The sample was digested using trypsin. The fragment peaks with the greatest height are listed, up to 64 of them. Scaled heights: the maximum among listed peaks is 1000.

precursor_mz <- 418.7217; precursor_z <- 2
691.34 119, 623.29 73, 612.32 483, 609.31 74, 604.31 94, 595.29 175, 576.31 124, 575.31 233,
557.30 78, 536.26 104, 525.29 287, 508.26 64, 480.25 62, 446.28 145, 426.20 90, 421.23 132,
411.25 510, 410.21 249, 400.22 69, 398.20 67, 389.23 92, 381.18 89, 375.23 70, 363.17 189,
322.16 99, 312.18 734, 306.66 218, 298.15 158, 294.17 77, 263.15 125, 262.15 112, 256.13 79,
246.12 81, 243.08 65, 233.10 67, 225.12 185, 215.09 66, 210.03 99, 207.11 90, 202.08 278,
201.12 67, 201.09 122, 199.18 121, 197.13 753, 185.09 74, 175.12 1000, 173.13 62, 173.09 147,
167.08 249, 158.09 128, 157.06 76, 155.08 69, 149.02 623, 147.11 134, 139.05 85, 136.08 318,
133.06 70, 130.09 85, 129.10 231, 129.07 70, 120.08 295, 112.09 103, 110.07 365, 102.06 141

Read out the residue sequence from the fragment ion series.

The precursor m/z of 418.7217 at charge 2+ translates to a neutral mass of 835.429 Da.

Starting from water plus a proton (19.018), the y series reads from the C-terminus:
y1 175.12: +156.10 = R
y2 312.18: +137.06 = H
y3 411.25: +99.07 = V
y4 525.29: +114.04 = N
y5 612.32: +87.03 = S
Last y -> MH+ (whole peptide): 224.12 = a gap, not read here

b series, N-terminal residue first, counted from a proton (1.007):
b? 225.12: +224.11 = a gap, not read here
b? 426.20: +201.08 = possibly N + S (order not shown)
From the final b ion to the whole peptide (MH+ minus water): 392.23 = a gap, not read here

Together the steps give [gap 224.11]SNVHR, with each open stretch written as its mass.

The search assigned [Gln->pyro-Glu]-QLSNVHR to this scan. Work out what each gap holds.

[Gln->pyro-Glu]-QL accounts for the 224.11 gap (calc. 224.116).
The peptide's calculated mass is 835.430 Da.

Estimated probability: 98%
Peak annotations:
m/z 175.12: y1
m/z 197.13: a2
m/z 312.18: y2
m/z 411.25: y3
m/z 612.32: y5
m/z 110.07: H immonium
m/z 525.29: y4
m/z 202.08: int SN
m/z 410.21: parent-NH3++
m/z 306.66: y5++
m/z 225.12: b2
m/z 595.29: y5-NH3
m/z 298.15: y5-NH3++
m/z 158.09: y1-NH3
m/z 263.15: y4++
m/z 112.09: R-NH3 immonium
m/z 426.20: b4
m/z 207.11: b2-H2O
m/z 294.17: y2-H2O
m/z 398.20: a4
m/z 201.12: int LS
m/z 508.26: y4-NH3
m/z 173.13: int LS-CO